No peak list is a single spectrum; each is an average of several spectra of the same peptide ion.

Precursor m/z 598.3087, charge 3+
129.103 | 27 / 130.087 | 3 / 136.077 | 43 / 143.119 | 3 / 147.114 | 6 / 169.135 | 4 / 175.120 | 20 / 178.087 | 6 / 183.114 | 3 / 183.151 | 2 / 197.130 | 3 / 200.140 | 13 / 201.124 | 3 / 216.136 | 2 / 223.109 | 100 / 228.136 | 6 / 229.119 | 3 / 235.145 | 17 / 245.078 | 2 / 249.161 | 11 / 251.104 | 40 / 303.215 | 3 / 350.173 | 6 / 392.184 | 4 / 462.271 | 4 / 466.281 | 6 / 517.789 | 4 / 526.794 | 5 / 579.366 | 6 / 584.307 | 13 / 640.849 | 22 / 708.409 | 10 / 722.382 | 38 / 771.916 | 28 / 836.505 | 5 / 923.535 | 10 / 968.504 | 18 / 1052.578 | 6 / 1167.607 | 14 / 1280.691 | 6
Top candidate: SYVYLDESKEIYKR
Probability correct: 0.99
Mods: none
Molecular formula: C82H125N19O26
Calculated monoisotopic mass: 1791.9043 Da
Explained intensity: 77%
Protein's organism: Escherichia coli
Residues the ladder does not order: S1-Y2
Peak labels:
129.103 | 27 ? / 130.087 | 3 ? / 136.077 | 43 Y immonium / 143.119 | 3 ? / 147.114 | 6 ? / 169.135 | 4 ? / 175.120 | 20 y1 / 178.087 | 6 ? / 183.114 | 3 ? / 183.151 | 2 ? / 197.130 | 3 ? / 200.140 | 13 ? / 201.124 | 3 LD-CO internal / 216.136 | 2 SK internal / 223.109 | 100 a2 / 228.136 | 6 ? / 229.119 | 3 LD internal / 235.145 | 17 ? / 245.078 | 2 DE internal / 249.161 | 11 ? / 251.104 | 40 b2 / 303.215 | 3 y2 / 350.173 | 6 b3 / 392.184 | 4 YLD internal / 462.271 | 4 y7^2+ / 466.281 | 6 y3 / 517.789 | 4 y8-H2O^2+ / 526.794 | 5 y8^2+ / 579.366 | 6 y4 / 584.307 | 13 y9^2+ / 640.849 | 22 y10^2+ / 708.409 | 10 y5 / 722.382 | 38 y11^2+ / 771.916 | 28 y12^2+ / 836.505 | 5 y6 / 923.535 | 10 y7 / 968.504 | 18 ? / 1052.578 | 6 y8 / 1167.607 | 14 y9 / 1280.691 | 6 y10

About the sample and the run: Organism: Escherichia coli. The method of fragmentation was HCD.